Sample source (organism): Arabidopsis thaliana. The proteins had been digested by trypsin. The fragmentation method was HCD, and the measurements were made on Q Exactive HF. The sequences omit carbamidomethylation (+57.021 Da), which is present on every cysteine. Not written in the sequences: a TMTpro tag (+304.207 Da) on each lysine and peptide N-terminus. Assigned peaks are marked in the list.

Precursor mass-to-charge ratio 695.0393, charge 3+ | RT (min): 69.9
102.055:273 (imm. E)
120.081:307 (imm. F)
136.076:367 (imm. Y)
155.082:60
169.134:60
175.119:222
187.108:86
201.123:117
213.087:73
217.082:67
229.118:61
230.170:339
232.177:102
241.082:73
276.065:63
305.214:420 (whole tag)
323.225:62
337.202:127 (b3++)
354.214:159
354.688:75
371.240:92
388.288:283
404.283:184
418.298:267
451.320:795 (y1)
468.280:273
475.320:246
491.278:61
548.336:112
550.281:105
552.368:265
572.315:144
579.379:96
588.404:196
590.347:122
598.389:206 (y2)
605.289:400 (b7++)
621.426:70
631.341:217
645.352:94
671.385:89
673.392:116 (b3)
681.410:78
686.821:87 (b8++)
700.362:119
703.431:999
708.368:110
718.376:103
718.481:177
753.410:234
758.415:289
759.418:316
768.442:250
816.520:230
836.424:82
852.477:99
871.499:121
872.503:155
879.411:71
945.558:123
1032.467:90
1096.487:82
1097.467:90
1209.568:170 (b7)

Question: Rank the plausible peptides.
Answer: RPDEEYDYLFK - 99%
Likely co-fragmented peptide: YYSM(ox)DDLLSVSNPVR (3+), giving y1 175.119, y3 371.240, y5 572.315, b2 631.341, y6 671.385, b3 718.376, y7 758.415, y8 871.499